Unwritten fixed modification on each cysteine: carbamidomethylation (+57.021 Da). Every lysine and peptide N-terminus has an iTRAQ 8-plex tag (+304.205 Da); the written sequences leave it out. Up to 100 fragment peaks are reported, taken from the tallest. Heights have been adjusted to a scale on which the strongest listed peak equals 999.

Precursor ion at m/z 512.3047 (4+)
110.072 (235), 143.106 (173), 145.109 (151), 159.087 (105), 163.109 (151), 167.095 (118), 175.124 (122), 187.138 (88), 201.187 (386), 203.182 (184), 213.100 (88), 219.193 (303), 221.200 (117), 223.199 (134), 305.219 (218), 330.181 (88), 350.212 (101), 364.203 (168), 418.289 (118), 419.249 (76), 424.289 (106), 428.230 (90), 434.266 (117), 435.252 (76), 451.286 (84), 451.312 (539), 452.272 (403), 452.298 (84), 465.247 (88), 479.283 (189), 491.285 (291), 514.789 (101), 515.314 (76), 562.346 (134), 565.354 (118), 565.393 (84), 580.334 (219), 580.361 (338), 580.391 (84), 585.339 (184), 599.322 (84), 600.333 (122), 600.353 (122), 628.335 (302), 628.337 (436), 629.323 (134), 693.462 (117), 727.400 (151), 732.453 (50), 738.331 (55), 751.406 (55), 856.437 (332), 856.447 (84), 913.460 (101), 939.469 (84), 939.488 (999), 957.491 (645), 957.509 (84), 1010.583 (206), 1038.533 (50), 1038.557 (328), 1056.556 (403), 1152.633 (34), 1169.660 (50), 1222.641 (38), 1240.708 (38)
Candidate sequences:
* EGHVETVLALLEK (very high)
PTMs: only the fixed ones | Molecular formula: C78[13C]14H156N22[15N]2O27 | Calculated monoisotopic mass: 2045.1982 Da | Mass error: -4.2 ppm | Bond coverage: 10 of 12 | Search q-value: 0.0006 | Protein: Ankyrin 1 (ANK1, A0ABI8A0S6) | Location: 546-558 | Organism: Felis catus | Order not fixed by the main ion series: E1-G2
Peak assignments: 110.072 [imm. H]; 364.203 [b4²⁺]; 451.312 [y1]; 491.285 [b2]; 562.346 [y2-H2O]; 580.361 [y2]; 600.333 [a3]; 628.335 [b3]; 727.400 [b4]; 856.447 [b5]; 939.488 [b6-H2O]; 957.491 [b6]; 1038.557 [b7-H2O]; 1056.556 [b7]; 1169.660 [b8]; 1240.708 [b9]

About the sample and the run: The sample material stems from Felis catus. The sample: time: 7 days post-infection. Protease for the digest: trypsin. Spectra were acquired on TripleTOF 5600.